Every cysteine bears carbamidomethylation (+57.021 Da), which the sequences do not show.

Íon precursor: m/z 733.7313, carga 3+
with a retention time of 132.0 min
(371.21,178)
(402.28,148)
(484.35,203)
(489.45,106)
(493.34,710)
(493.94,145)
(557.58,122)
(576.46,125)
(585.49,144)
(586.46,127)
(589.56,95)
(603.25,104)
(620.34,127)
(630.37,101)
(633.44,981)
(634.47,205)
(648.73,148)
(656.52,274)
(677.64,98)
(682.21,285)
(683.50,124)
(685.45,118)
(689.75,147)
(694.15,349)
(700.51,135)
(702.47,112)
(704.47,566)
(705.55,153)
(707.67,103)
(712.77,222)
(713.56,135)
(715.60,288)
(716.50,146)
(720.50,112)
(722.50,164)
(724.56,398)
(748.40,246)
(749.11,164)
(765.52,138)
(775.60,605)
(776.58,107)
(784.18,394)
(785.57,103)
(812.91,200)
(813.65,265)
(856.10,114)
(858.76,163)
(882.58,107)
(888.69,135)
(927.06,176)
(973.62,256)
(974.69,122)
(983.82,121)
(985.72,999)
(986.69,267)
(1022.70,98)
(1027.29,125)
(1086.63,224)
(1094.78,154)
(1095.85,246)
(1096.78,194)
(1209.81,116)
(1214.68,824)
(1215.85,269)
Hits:
1. AGIEITDICLQPLAAGSAALSK 99%
Theoretical neutral mass: 2198.1617 Da | Mass error: +4.7 ppm | From protein: Cell division protein FtsA (ftsA, P28264) | Position in protein: 176-197 | Species: Bacillus subtilis | Residues the ladder does not order: A1-E4, S21-K22
Peak identities: 489.45 (y(5)), 576.46 (y(6) +S), 633.44 (y(7) +G), 704.47 (y(8) +A), 775.60 (y(9) +A), 888.69 (y(10) +L), 985.72 (y(11) +P), 493.34 (y(11)++), 557.58 (y(12)++ +Q), 694.15 (y(14)++ +CL), 858.76 (y(17)++ +TDI), 371.21 (b(4)), 484.35 (b(5) +I), 585.49 (b(6) +T), 700.51 (b(7) +D), 973.62 (b(9) +IC), 1086.63 (b(10) +L), 1214.68 (b(11) +Q), 656.52 (b(12)++ +P), 748.40 (b(14)++ +LA), 784.18 (b(15)++ +A), 856.10 (b(17)++ +GS), 927.06 (b(19)++ +AA), 983.82 (b(20)++ +L), 1209.81 (y(13)-NH3), 1027.29 (b(21)++ or y(20)-H2O++), 634.47 (y(7) isotope), 705.55 (y(8) isotope), 776.58 (y(9) isotope), 974.69 (b(9) isotope), 986.69 (y(11) isotope), 1215.85 (b(11) isotope)

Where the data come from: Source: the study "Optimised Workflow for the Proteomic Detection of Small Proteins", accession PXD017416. The biological source of the sample is Bacillus subtilis subsp. subtilis str. 168. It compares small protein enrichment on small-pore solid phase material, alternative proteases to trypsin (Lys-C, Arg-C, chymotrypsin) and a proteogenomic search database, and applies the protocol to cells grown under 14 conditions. Experimental condition: strain: 168 trp+; material: cells; extract: trypsin digest; method: LTQ Orbitrap Elite, CID. The proteins underwent trypsin digestion. The experiment used CID for fragmentation. Low-resolution MS/MS; allow 0.5 m/z on fragment masses.